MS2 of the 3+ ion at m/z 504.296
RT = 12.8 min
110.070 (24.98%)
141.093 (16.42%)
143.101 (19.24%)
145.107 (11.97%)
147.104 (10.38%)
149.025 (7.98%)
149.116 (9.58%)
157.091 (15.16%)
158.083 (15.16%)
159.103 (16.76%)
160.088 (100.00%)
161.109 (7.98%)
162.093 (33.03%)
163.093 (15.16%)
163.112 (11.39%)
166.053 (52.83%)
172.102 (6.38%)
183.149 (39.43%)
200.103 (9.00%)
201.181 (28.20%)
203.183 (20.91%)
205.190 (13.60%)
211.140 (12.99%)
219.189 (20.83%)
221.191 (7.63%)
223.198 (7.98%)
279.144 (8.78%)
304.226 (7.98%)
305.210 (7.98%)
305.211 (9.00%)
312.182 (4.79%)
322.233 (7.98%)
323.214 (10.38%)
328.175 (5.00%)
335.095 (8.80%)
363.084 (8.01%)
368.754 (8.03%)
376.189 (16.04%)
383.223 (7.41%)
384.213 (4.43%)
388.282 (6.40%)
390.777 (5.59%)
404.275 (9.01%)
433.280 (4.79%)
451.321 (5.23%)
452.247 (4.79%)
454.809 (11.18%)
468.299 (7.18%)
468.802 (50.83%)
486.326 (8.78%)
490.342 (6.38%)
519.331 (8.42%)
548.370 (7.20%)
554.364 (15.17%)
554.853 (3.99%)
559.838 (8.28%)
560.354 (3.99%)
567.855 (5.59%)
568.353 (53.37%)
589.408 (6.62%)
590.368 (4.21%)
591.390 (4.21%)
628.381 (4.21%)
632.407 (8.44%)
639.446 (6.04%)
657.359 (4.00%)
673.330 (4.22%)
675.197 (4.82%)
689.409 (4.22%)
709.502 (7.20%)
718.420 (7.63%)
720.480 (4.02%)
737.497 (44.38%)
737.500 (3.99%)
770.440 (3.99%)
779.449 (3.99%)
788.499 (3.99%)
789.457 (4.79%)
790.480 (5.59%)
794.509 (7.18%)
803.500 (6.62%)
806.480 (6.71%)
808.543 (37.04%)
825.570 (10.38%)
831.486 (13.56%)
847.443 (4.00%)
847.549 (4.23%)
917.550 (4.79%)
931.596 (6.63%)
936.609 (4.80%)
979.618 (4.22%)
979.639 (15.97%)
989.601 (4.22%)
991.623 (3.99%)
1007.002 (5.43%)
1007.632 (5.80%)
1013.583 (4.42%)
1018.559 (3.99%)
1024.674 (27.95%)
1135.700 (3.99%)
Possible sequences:
1. (itraq8)-K(itraq8)AQAQPIM(ox) (high)
Mods: an iTRAQ 8-plex tag on the N-terminus, an iTRAQ 8-plex tag on K1 and oxidation on M8; Formula: C52[13C]14H115N17[15N]2O18S; Calculated mass: 1509.8799 Da; From protein: ATP synthase peripheral stalk subunit b, mitochondrial (Atp5pb, Q9CQQ7); Measured neutral mass: 1509.866 Da; Order not fixed by the main ion series: P6-I7
Peak assignments: 166.053 is y1, 305.211 is tag ion, 376.189 is y3, 468.802 is b3++, 559.838 is b5-NH3++, 568.353 is b5++, 709.502 is a1, 737.500 is b1, 808.543 is b2, 936.609 is b3, 979.639 is a4, 1007.632 is b4, 1135.700 is b5

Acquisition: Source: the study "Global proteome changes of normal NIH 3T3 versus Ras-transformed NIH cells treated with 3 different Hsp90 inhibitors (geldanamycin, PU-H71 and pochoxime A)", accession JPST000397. Organism: Mus musculus. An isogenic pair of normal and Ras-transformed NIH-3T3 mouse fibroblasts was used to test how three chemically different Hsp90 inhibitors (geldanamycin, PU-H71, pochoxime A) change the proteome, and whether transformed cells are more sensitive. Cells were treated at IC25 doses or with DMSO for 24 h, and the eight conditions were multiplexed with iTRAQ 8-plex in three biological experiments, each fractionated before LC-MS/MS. Recorded for this sample: material: cultured fibroblast cells; time: 24 h treatment; medium: DMEM with 10% fetal bovine serum; mixed in run: normal NIH-3T3 and Ras-transformed NIH-3T3 cells treated with vehicle (DMSO), geldanamycin, PU-H71 or pochoxime A. Digestion protease: trypsin. Acquisition was done on TripleTOF 5600.